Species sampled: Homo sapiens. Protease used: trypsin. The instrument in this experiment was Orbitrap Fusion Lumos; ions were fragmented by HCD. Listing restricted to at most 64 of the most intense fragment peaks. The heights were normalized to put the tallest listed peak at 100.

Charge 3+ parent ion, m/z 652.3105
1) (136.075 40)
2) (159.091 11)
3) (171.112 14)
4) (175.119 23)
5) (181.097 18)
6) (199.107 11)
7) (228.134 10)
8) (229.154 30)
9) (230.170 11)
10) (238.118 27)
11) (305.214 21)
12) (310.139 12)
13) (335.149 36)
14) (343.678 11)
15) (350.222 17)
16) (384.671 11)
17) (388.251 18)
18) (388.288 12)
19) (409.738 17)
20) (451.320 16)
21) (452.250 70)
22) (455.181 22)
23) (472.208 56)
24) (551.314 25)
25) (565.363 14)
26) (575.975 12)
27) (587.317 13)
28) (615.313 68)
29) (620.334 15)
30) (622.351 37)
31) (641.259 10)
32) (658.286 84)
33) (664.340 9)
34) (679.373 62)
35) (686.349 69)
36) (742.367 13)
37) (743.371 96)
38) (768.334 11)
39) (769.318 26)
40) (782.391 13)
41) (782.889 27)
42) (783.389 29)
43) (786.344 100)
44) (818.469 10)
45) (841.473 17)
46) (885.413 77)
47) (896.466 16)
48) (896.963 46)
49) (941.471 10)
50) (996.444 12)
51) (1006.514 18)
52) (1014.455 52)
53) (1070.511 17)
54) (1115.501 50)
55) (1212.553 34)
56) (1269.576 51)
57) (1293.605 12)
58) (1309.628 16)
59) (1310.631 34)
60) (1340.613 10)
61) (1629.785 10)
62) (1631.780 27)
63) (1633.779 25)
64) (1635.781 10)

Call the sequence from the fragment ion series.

The precursor has m/z 652.3105 and charge 3+, which gives a neutral mass of 1953.910 Da.

y ions in order from the C-terminus, measured from water plus a proton (19.018):
y1 175.119: +156.101 = R
y2 335.149: +160.030 = C(+57.02)
y3 472.208: +137.059 = H
y4 658.286: +186.078 = W
y5 786.344: +128.058 = Q
y6 885.413: +99.069 = V
y7 1014.455: +129.042 = E
y8 1115.501: +101.046 = T
y9 1212.553: +97.052 = P
y10 1269.576: +57.023 = G
y11 1340.613: +71.037 = A
Last y -> MH+ (whole peptide): 614.30 = perhaps M(+15.99) + Y, after taking off the terminal +304.21 (order unknown)

b series read N-terminus first; origin at a proton (1.007):
b1 452.250: +451.243 = M(+15.99) with the terminal +304.21
b2 615.313: +163.063 = Y
b3 686.349: +71.036 = A
b4 743.371: +57.022 = G
b6 941.471: +198.100 = perhaps P + T (order unknown)
b7 1070.511: +129.040 = E

The peptide matched here is (+304.21)-M(+15.99)YAGPTEVQWHC(+57.02)R; its mass is calculated as 1953.915 Da.

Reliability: 0.99
Marked peaks:
175.12 y1
335.15 y2
472.21 y3
658.29 y4
786.34 y5
885.41 y6
1014.46 y7
1115.50 y8
1212.55 y9
1269.58 y10
1340.61 y11
452.25 b1
615.31 b2
686.35 b3
743.37 b4
941.47 b6
1070.51 b7
455.18 y3-NH3
641.26 y4-NH3
769.32 y5-NH3
996.44 y7-H2O
551.31 b2-CH4SO
622.35 b3-CH4SO
679.37 b4-CH4SO
1006.51 b7-CH4SO
587.32 a2
171.11 PT-CO internal
181.10 PT-H2O internal
199.11 PT internal
228.13 VQ internal
136.08 Y immonium
159.09 W immonium
305.21 intact tag